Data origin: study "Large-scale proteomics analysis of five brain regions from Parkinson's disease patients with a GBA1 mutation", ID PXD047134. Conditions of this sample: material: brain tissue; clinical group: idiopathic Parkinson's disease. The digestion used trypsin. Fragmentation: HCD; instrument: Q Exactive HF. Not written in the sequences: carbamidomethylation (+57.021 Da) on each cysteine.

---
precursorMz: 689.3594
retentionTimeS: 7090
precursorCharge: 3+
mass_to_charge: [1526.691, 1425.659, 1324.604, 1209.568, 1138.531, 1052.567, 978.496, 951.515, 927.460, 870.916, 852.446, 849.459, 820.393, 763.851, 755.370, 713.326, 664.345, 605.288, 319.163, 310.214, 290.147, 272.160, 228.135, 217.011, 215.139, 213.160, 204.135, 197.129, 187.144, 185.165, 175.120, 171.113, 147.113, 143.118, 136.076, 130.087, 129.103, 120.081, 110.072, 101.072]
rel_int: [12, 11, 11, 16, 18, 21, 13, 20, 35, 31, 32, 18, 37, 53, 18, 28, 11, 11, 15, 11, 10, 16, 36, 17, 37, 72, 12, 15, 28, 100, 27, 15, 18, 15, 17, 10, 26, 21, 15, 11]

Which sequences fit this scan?
LVLTLTTDACEGKENFVR (firm, 99%)

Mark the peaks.
185.17 a2
213.16 b2
763.85 y13(2+)
215.14 int LT
820.39 y14(2+)
927.46 y16(2+)
870.92 y15(2+)
713.33 y12(2+)
187.14 int LT-CO
175.12 y1
120.08 imm(F)
849.46 y7
1138.53 y9
1209.57 y10
197.13 int LT-H2O
978.50 y8
1526.69 y13
605.29 y10(2+)
1324.60 y11
1425.66 y12
664.35 y5

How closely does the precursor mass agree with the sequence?
We calculate m/z 689.3577, so the error is +2.4 ppm.

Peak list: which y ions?
y1, y5, y7, y8, y9, y10, y11, y12, y13, y14, y15 and y16.

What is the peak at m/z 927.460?
Identity of m/z 927.460: y16(2+) - the last 16 residues (LTLTTDACEGKENFVR), charge 2+.